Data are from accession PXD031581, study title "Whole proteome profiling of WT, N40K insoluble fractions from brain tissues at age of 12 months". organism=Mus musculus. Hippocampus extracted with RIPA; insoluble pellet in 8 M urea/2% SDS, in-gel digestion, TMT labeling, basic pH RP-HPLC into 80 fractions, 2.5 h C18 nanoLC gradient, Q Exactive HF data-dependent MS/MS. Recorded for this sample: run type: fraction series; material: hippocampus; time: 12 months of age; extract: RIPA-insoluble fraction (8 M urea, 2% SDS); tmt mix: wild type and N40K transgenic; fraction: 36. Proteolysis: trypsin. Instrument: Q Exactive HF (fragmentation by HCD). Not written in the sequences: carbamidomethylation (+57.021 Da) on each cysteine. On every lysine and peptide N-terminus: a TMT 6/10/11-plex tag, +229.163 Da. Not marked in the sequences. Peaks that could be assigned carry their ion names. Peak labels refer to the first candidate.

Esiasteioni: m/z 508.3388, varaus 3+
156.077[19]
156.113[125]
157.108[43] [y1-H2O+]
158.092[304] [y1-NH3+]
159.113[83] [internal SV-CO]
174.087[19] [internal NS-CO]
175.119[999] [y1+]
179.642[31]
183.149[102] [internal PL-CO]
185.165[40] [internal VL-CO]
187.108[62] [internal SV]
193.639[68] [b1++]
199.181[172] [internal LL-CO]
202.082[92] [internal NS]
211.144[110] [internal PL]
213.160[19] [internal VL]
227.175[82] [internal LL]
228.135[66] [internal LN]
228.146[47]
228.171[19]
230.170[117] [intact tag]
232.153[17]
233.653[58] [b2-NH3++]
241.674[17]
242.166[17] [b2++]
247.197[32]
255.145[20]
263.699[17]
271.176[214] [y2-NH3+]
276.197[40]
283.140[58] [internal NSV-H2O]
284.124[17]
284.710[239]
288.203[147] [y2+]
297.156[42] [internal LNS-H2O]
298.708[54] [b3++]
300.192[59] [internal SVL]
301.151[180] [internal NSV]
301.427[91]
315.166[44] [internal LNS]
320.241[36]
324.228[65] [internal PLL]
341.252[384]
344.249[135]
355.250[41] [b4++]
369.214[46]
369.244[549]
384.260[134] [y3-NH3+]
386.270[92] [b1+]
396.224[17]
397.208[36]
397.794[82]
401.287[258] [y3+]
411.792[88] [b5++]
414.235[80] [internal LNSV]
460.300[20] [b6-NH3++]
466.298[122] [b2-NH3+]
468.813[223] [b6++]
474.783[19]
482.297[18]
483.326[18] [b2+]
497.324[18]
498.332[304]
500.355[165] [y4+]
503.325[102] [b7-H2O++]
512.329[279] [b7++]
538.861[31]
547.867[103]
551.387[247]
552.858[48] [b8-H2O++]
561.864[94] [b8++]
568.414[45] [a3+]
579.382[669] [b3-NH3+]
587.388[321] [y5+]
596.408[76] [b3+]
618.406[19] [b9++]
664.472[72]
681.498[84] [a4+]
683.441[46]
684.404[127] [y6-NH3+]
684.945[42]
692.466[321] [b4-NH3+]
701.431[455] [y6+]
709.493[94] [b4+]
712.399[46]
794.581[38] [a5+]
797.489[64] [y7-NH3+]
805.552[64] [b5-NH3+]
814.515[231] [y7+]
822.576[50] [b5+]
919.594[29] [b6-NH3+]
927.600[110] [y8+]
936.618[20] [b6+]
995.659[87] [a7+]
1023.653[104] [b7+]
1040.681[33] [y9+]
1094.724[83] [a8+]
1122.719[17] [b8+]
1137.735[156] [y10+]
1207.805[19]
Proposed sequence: RPLLLNSVLLR
Match probability: 99%
Mods: only the fixed ones
Chemical formula: C67[13C]4H128N19[15N]O16
Monoisotopic mass: 1521.9922 Da
Precursor mass error: +1.6 ppm
Matched intensity: 74%
Cleavages seen: 10 of 10
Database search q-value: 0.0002
Source protein: Pre-mRNA-splicing factor SYF1 (Xab2, Q9DCD2)
Protein positions: 341-351
Taxon: Mus musculus
Neutral mass: 1521.995 Da
Order not fixed by the main ion series: none